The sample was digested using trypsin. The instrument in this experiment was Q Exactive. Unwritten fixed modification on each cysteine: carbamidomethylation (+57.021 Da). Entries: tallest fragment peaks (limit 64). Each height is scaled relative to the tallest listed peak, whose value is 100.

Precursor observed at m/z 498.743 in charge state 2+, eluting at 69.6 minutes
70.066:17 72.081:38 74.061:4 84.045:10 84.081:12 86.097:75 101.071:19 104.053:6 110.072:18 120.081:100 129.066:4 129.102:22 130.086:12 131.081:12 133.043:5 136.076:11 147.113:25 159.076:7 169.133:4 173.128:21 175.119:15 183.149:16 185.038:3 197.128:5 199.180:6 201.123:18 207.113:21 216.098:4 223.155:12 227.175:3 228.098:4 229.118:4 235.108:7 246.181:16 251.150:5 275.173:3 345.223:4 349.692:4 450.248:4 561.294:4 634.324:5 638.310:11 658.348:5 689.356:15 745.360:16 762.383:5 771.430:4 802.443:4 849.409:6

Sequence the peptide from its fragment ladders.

For the precursor at m/z 498.743 in charge state 2+, the neutral mass is 995.471 Da.

The y-ion series, read from the C-terminus, with a start of 19.018 (water plus a proton):
y1 147.113: +128.095 = K
y2 246.181: +99.068 = V
y 634.324: +388.143 = a gap (residues unknown)
y 762.383: +128.059 = Q
y 849.409: +87.026 = S
Subtracting the last y ion from MH+: 147.07 = F

Together the steps give FSQ[388.143 Da]VK, with each open stretch written as its mass.

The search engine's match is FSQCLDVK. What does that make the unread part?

388.143 Da is C[Carbamidomethyl]LD, whose residues add up to 388.142.
Its calculated mass is 995.475 Da, and the precursor gives 995.471.

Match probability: 98%
Ions assigned: 72.081 [Imm-V] | 84.045 [Imm-Q-NH3] | 84.081 [Imm-K-NH3] | 86.097 [Imm-L/I] | 101.071 [Imm-Q] | 120.081 [Imm-F] | 129.102 [y1-H2O] | 130.086 [y1-NH3] | 133.043 [Imm-C(cam)] | 147.113 [y1] | 201.123 [LD-CO internal] | 207.113 [a2] | 216.098 [SQ internal] | 229.118 [LD internal] | 235.108 [b2] | 246.181 [y2] | 634.324 [y5] | 745.360 [y6-NH3] | 762.383 [y6] | 849.409 [y7]